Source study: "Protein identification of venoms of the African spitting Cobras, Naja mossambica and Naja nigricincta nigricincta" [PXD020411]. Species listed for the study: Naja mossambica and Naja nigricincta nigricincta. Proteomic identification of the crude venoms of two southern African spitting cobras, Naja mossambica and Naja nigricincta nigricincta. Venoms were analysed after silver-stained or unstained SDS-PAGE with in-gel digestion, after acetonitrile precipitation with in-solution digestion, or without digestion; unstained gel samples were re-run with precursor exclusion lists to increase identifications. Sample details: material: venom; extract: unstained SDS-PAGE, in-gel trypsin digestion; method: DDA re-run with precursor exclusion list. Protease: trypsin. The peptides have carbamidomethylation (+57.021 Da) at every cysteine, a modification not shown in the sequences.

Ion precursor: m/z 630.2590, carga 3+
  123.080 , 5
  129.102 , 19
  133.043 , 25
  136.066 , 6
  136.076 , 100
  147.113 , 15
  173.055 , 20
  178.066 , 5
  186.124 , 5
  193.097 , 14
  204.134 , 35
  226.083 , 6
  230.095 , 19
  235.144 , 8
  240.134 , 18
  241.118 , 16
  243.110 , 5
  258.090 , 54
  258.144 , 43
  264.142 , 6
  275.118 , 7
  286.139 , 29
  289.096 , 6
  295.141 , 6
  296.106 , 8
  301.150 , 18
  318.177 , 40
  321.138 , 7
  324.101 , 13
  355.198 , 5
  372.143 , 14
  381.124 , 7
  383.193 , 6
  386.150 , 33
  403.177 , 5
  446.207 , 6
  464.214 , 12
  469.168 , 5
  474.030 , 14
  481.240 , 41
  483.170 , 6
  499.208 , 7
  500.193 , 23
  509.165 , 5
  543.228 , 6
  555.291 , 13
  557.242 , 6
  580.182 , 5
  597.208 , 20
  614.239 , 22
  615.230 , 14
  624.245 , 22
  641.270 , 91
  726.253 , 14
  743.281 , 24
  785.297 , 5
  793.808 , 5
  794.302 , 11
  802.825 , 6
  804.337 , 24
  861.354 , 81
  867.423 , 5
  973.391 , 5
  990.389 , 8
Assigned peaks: 147.113 (y1+); 204.134 (y2+); 318.177 (y3+); 481.240 (y4+); 641.270 (y5+); 321.138 (y5++); 804.337 (y6+); 861.354 (y7+); 990.389 (y8+); 173.055 (b2+); 286.139 (b3+); 383.193 (b4+); 129.102 (y1-H2O+); 186.124 (y2-H2O+); 301.150 (y3-NH3+); 464.214 (y4-NH3+); 793.808 (y13-NH3++); 258.144 (a3+); 355.198 (a4+); 230.095 (internal PC-CO); 243.110 (internal QN); 258.090 (internal PC); 289.096 (internal CQ); 296.106 (internal YC-CO); 324.101 (internal YC); 381.124 (internal GYC); 386.150 (internal PCQ); 500.193 (internal PCQN); 743.281 (internal PCQNNQ(deam)); 133.043 (immonium C(cam)); 136.076 (immonium Y)
Call: N(deam)GLPCQNNQ(deam)GYCYNGK (35%); N(deam)GLPCQN(deam)NQGYCYNGK (30%); N(deam)GLPCQNN(deam)QGYCYNGK (25%); N(deam)GLPCQ(deam)NNQGYCYNGK (10%)
Same sequence; the site is what is uncertain.